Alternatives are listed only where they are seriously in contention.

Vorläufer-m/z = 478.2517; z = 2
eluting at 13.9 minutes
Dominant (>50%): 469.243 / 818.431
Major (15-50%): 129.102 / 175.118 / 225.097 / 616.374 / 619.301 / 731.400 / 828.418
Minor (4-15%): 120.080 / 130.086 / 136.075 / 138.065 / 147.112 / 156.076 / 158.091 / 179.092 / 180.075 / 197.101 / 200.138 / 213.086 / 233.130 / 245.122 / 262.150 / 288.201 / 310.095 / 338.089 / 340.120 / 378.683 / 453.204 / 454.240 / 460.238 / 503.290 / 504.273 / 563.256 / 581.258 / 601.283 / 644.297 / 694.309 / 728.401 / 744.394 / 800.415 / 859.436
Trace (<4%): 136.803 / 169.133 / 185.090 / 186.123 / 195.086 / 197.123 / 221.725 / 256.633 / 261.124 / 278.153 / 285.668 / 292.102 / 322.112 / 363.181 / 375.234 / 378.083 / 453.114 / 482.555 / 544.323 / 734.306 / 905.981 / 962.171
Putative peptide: HSDLQISR
Conf.: 99%
PTMs: none
Molecular formula: C39H66N14O14
Calculated mass: 954.4883 Da
Error: +0.6 ppm
Protein: PHD-type domain-containing protein (athp-1, Q18605)
Observed mass: 954.489 Da
Residues whose order the peaks leave open: none
Identified fragments:
- 158.091: y1-NH3
- 175.118: y1
- 197.101: a2
- 225.097: b2
- 245.122: y2-NH3
- 262.150: y2
- 322.112: b3-H2O
- 340.120: b3
- 375.234: y3
- 453.204: b4
- 469.243: precursor-H2O²⁺
- 503.290: y4
- 563.256: b5-H2O
- 581.258: b5
- 616.374: y5
- 731.400: y6
- 800.415: y7-H2O
- 818.431: y7

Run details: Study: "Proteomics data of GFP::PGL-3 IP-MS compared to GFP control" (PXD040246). The sample derives from Caenorhabditis elegans. Embryo extracts incubated with GFP-Trap beads, washed, boiled in SDS buffer, SDS-PAGE and in-gel digestion; nanoLC (C18, 73-min gradient) on Orbitrap Exploris 480 with FAIMS Pro (CV -45/-65), DDA, label-free quantification. Sample conditions: material: embryos; treatment: heat stress (26 °C); extract: GFP-Trap immunoprecipitation. The sample was digested using trypsin. For these measurements the instrument was Orbitrap Exploris 480 and fragmentation was done by HCD.